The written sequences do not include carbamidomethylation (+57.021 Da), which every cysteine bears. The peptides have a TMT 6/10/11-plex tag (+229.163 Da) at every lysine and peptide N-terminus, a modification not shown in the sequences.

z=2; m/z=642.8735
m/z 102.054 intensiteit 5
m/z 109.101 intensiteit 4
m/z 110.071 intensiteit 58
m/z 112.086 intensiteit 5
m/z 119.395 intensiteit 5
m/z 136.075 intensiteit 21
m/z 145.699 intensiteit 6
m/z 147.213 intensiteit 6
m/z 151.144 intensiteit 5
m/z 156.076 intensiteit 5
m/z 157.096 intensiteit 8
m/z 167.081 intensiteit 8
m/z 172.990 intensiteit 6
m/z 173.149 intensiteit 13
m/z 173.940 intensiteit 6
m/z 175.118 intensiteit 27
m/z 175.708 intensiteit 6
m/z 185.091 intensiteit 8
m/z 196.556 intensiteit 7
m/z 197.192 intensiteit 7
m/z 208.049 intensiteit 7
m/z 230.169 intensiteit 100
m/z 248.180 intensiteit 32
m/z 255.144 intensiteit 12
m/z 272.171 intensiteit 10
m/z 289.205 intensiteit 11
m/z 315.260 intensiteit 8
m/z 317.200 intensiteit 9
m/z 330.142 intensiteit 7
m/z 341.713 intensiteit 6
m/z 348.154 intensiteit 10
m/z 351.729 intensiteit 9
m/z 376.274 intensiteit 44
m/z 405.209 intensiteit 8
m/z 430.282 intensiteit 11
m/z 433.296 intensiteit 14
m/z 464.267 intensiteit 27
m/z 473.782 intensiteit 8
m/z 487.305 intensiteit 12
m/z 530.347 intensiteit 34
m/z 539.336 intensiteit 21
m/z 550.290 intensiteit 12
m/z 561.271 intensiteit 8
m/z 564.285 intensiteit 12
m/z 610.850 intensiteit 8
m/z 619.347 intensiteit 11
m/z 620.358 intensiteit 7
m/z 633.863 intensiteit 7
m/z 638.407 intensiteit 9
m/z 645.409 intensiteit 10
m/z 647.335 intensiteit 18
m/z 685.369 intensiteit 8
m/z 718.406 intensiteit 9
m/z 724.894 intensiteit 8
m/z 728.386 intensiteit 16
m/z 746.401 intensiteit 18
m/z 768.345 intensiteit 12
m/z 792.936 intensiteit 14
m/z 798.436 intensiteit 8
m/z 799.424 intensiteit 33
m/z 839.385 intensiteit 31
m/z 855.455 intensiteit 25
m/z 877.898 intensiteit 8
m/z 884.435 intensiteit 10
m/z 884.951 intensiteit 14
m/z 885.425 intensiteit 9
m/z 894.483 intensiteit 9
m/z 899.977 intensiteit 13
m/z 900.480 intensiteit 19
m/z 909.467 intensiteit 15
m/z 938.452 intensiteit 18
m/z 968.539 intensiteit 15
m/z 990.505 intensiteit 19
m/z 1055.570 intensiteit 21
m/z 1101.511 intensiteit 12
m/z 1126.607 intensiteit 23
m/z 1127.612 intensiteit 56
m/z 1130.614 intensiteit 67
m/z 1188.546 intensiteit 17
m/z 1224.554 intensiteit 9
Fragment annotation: 376.274 y1 | 539.336 y2 | 638.407 y3 | 798.436 y4 | 855.455 y5 | 968.539 y6 | 317.200 b1 | 430.282 b2 | 487.305 b3 | 647.335 b4 | 746.401 b5 | 909.467 b6 | 728.386 b5-H2O | 289.205 a1 | 619.347 a4 | 718.406 a5 | 633.863 precursor-H2O++ | 136.075 imm Y | 230.169 cleaved tag | 620.358 a4 isotope
First choice: SLGCVYK
Confidence: secure, 99%
Calculated monoisotopic mass: 1283.7313 Da; Precursor mass error: +0.9 ppm; Explained intensity: 31%; Bonds covered: 6 of 6; Species: Felis catus; Precursor neutral mass: 1283.732 Da; Peptide ends: one end was not made by the enzyme; Residues the ladder does not order: none

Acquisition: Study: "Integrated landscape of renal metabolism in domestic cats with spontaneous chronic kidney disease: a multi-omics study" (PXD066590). Source organism: Felis catus. Cleaved with trypsin. MS instrument: Orbitrap Fusion Lumos.